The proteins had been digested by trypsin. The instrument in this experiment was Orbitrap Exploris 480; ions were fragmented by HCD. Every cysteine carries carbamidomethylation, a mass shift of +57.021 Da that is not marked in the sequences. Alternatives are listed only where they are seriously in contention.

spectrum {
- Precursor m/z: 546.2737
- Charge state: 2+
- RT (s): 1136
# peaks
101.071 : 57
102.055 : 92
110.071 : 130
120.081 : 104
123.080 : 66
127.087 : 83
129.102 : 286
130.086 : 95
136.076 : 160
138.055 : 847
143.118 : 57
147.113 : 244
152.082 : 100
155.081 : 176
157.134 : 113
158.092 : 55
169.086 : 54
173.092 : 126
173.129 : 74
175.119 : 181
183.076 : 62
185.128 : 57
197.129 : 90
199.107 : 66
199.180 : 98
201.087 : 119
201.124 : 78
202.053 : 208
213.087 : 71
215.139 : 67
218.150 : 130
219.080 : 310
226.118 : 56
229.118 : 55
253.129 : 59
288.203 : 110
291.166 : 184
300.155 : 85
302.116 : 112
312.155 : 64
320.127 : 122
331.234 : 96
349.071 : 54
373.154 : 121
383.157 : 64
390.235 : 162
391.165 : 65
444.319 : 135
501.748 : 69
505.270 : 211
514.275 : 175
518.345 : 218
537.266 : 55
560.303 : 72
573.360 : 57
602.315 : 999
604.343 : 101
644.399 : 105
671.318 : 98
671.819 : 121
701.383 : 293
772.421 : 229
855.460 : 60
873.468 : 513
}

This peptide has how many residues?
11 residues.

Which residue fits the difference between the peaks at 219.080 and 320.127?
A gap of 101.047 fits threonine (T), residue mass 101.048.

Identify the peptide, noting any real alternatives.
1. AM(+15.99)TAVPDVSGK (high)

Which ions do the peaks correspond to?
y1-H2O at 129.102 | y1-NH3 at 130.086 | y1 at 147.113 | b2-CH4SO at 155.081 | int. TA at 173.092 | int. VP at 197.129 | int. PD at 213.087 | b2 at 219.080 | y3 at 291.166 | b3-H2O at 302.116 | int. VPD at 312.155 | b3 at 320.127 | b4-H2O at 373.154 | y4 at 390.235 | b4 at 391.165 | y10-H2O++ at 501.748 | prec-CH4SO++ at 514.275 | prec-H2O++ at 537.266 | y6 at 602.315 | y7 at 701.383 | y8 at 772.421 | y9-H2O at 855.460 | y9 at 873.468

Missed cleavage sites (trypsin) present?
No.

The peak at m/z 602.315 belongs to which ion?
m/z 602.315 represents y6, namely the last 6 residues (PDVSGK), charge 1+.

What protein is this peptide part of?
non-specific serine/threonine protein kinase (C0Q92_16075, A0A8G2E2Q9, Streptomyces albidoflavus), residues 516 to 526; number of other genes with the same peptide: 3.

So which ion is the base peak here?
Identity of m/z 602.315: y6 - the last 6 residues (PDVSGK), charge 1+.